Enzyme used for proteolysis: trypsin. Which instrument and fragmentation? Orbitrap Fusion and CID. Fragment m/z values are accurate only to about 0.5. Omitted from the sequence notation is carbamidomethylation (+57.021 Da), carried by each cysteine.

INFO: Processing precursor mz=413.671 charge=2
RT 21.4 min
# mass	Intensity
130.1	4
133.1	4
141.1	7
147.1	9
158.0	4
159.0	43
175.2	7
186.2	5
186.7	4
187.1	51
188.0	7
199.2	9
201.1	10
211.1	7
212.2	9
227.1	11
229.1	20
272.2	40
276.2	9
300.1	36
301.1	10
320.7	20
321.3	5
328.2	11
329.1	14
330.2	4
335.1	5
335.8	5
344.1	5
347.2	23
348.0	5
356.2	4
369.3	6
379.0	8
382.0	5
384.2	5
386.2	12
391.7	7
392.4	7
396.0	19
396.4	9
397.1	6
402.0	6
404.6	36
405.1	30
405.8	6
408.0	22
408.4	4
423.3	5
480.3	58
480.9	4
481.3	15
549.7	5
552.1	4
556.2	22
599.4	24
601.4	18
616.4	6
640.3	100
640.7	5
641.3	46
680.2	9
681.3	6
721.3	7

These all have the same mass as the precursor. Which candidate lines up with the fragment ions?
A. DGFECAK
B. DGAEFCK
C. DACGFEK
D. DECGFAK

DACGFEK, choice C. b and y ions matched to peaks: 3 for A, 3 for B, 11 for C and 4 for D.

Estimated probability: 0.99
Matched peaks: 130.1 y1-NH3; 147.1 y1; 159.0 a2; 187.1 b2; 276.2 y2; 320.7 y5++; 329.1 b3-H2O; 347.2 b3; 356.2 y6++; 386.2 b4-H2O; 404.6 precursor-H2O++; 423.3 y3; 480.3 y4; 640.3 y5; 680.2 b6